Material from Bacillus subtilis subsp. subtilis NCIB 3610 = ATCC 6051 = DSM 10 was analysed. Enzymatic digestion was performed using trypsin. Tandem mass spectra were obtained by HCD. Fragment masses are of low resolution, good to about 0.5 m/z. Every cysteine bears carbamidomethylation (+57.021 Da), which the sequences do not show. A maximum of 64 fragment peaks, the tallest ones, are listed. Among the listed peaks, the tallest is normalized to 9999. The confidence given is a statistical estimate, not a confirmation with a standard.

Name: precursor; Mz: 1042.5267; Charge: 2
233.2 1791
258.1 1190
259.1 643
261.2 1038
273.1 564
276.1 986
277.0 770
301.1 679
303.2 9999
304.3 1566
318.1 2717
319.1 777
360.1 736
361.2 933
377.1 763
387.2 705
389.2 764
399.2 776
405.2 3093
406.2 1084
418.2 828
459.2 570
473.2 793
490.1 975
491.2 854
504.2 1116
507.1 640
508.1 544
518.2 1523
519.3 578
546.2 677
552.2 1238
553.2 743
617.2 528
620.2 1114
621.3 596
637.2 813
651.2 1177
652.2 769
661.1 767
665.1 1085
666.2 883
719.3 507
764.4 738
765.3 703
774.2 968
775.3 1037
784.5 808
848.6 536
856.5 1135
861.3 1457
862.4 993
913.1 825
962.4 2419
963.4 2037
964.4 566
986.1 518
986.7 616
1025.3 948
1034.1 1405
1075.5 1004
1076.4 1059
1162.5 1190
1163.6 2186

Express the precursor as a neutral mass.
2083.039 Da, calculated as (m/z − 1.00728) × 2.

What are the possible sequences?
#1 IFGAEFVGTSITSGGNGADKR (confidence 99%)

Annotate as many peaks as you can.
303.2  y2
318.1  b3
962.4  y10
233.2  a2
518.2  b5
861.3  y9
1162.5  y12
261.2  b2
1075.5  y11
862.4  y9 M+1
490.1  a5
774.2  y8
361.2  a4
418.2  y3
637.2  a6
389.2  b4
764.4  b7
301.1  b3-NH3
546.2  y5
519.3  b5 M+1
848.6  y17²⁺
986.1  y20²⁺

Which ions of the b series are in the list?
b2, b3, b4, b5 and b7.

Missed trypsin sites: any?
1, after K20.

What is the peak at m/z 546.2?
Ion: y5. m/z: 546.2. Corresponds to the last 5 residues (GADKR), charge 1+.